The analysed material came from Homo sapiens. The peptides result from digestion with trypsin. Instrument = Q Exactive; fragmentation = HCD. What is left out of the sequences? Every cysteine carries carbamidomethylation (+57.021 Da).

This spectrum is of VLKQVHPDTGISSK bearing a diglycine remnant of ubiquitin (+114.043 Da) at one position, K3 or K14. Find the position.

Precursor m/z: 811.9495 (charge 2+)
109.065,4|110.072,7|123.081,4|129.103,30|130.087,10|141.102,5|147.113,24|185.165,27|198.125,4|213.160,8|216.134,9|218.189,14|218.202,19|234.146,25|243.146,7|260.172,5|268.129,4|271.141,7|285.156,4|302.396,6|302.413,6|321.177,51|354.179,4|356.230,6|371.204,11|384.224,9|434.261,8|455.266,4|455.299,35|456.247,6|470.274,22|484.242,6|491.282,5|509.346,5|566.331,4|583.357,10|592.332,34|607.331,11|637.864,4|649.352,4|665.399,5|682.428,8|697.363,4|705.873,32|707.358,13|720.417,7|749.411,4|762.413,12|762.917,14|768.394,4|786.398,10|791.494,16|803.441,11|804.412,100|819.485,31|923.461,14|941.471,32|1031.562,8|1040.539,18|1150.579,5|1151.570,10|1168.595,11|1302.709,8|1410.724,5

Ion(s) y_3 at 321.177, b_3 at 455.299 and y_8 at 804.412: match for K3, no match for K14. The peptide is VLK(+114.04)QVHPDTGISSK; the site is K3.

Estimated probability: 99%
Fragment assignments: 110.07 H immonium, 129.10 y_1-H2O, 130.09 y_1-NH3, 147.11 y_1, 185.17 a_2, 213.16 b_2, 216.13 y_2-H2O, 234.15 y_2, 321.18 y_3, 354.18 y_7++, 356.23 internal LK(+114.04), 371.20 internal K(+114.04)Q, 434.26 y_4, 455.30 b_3, 470.27 internal K(+114.04)QV, 484.24 internal PDTGI, 491.28 y_5, 566.33 b_4-NH3, 583.36 b_4, 592.33 y_6, 607.33 internal K(+114.04)QVH, 665.40 b_5-NH3, 682.43 b_5, 697.36 y_12-NH3++, 705.87 y_12++, 707.36 y_7, 762.41 y_13++, 762.92 y_13++ isotope, 786.40 y_8-H2O, 791.49 a_6, 803.44 parent-NH3++, 804.41 y_8, 819.49 b_6, 923.46 y_9-H2O, 941.47 y_9, 1031.56 b_8, 1040.54 y_10, 1150.58 y_11-H2O, 1151.57 y_11-NH3, 1168.60 y_11, 1302.71 b_11, 1410.72 y_12